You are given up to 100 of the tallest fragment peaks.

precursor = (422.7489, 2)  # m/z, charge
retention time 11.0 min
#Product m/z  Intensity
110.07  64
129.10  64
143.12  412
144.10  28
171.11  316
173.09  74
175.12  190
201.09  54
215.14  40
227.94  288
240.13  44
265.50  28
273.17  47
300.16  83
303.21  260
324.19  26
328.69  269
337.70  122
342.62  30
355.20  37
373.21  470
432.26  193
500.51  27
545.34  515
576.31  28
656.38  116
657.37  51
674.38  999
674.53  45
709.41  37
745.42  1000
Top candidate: VAELEKR [99%]
Chemical formula: C36H65N11O12 | Calculated monoisotopic mass: 843.4814 Da | Mass error: +2.2 ppm | Backbone bonds with an ion: 6 of 6 | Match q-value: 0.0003 | Observed mass: 843.483 Da
Peak identities: {"a2": 143.12, "b2": 171.11, "internal AE-CO": 173.09, "y1": 175.12, "internal AE": 201.09, "y4^2+": 273.17, "b3": 300.16, "y2": 303.21, "y5-H2O^2+": 328.69, "y5^2+": 337.70, "y6^2+": 373.21, "y3": 432.26, "y4": 545.34, "y5-H2O": 656.38, "y5": 674.38, "y6": 745.42}

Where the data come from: Species in the dataset: Mus musculus and Heterocephalus glaber. Recorded for this sample: extract: in-gel tryptic digest. Digestion protease: trypsin. The fragmentation method was HCD, and the measurements were made on Orbitrap Exploris 480.